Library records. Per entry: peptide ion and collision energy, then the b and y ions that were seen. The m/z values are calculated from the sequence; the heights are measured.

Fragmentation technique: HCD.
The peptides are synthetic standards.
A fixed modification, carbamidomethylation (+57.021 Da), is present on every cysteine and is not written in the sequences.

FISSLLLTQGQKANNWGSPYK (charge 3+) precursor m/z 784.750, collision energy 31
147.113 (10) [y1]; 261.160 (59) [b2]
310.176 (5) [y2]; 348.192 (14) [b3]
407.229 (55) [y3]; 435.224 (7) [b4]
494.261 (10) [y4]; 548.308 (6) [b5]
551.282 (16) [y5]; 582.793 (2) [y10 2+]
646.823 (1) [y11 2+]; 661.392 (3) [b6]
675.333 (10) [y12 2+]; 737.362 (9) [y6]
739.363 (9) [y13 2+]; 789.887 (31) [y14 2+]
846.429 (32) [y15 2+]; 851.405 (6) [y7]
902.971 (36) [y16 2+]; 959.513 (12) [y17 2+]
965.448 (9) [y8]; 1003.029 (14) [y18 2+]
1036.485 (16) [y9]; 1046.545 (100) [y19 2+]
1103.087 (5) [y20 2+]; 1164.580 (8) [y10]
1292.638 (2) [y11]; 1349.660 (12) [y12]
1477.718 (6) [y13]; 1578.766 (11) [y14]
1691.850 (3) [y15]

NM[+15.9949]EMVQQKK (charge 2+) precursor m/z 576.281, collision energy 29
147.113 (22) [y1]; 262.086 (29) [b2]
275.208 (7) [y2]; 381.221 (4) [y6 2+]
391.128 (17) [b3]; 403.266 (7) [y3]
445.742 (3) [y7 2+]; 519.260 (25) [y8 2+]
522.169 (11) [b4]; 531.325 (14) [y4]
621.237 (6) [b5]; 630.393 (23) [y5]
761.434 (31) [y6]; 890.476 (100) [y7]

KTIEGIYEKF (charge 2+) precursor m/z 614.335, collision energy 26
166.086 (15) [y1]; 230.150 (10) [b2]
294.181 (35) [y2]; 343.234 (8) [b3]
423.224 (9) [y3]; 472.277 (14) [b4]
529.298 (3) [b5]; 531.795 (12) [b9 2+]
586.287 (20) [y4]; 642.382 (34) [b6]
699.371 (3) [y5]; 756.393 (23) [y6]
805.445 (32) [b7]; 885.435 (25) [y7]
934.488 (100) [b8]; 998.519 (39) [y8]
1062.583 (15) [b9]; 1099.567 (65) [y9]